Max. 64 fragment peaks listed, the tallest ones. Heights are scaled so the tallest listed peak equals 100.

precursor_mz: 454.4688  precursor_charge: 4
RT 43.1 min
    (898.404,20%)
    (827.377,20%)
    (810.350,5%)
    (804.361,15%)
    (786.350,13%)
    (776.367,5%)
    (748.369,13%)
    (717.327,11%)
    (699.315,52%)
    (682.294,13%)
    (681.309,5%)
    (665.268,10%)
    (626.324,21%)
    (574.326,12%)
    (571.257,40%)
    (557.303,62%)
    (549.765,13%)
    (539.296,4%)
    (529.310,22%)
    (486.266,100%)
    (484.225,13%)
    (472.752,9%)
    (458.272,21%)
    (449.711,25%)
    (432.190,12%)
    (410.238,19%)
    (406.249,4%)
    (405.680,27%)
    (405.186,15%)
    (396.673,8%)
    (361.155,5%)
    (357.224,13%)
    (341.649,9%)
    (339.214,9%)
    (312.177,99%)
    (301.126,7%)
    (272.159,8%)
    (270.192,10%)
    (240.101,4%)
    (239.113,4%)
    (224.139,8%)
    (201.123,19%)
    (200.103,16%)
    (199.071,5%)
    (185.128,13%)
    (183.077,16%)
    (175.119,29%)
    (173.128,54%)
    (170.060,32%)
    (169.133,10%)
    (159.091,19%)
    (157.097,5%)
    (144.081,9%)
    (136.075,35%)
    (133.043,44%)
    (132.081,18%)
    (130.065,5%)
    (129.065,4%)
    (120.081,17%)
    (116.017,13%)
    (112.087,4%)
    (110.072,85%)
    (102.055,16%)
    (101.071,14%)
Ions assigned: 101.071 immonium Q, 102.055 immonium E, 110.072 immonium H, 112.087 immonium R-17, 133.043 immonium C(cam), 173.128 int(IS-28), 175.119 y1, 185.128 int(LA), 200.103 int(AQ), 201.123 int(IS), 270.192 b2, 272.159 int(SLA), 312.177 y2, 339.214 b3-18, 341.649 y6-17^2, 357.224 b3, 361.155 int(C(cam)SL), 405.186 y7-18^2, 405.680 y7-17^2, 432.190 int(AC(cam)SL), 449.711 y8^2, 458.272 a4, 484.225 y4, 486.266 b4, 529.310 a5, 539.296 b5-18, 549.765 y10^2, 557.303 b5, 571.257 y5, 681.309 y6-18, 682.294 y6-17, 699.315 y6, 717.327 b6, 776.367 a7, 786.350 b7-18, 804.361 b7, 810.350 y7-17, 827.377 y7, 898.404 y8
Ranking:
* RISEAC(cam)SLAQQSGDHR | firm, 99%
Chemical formula: C71H119N27O27S; Theoretical neutral mass: 1813.8489 Da; Matched intensity: 76%; Bond coverage: 13 of 15; Source protein: Nuclear pore complex protein Nup98-Nup96 (NUP98, P52948); Taxon: Homo sapiens; Measured neutral mass: 1813.846 Da; Order not fixed by the main ion series: R1-I2, G13-D14

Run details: The sample originates from Homo sapiens. Sample conditions: material: cultured cells; method: SILAC triplex (light, medium, heavy), Q Exactive HCD DDA; mixed cell types: embryonic stem cells, embryonic stem cell-derived MSC, bone marrow-derived MSC; extract: nuclear protein fraction; fraction: 8. Peptides were generated by digestion with trypsin. Peptides were fragmented with HCD.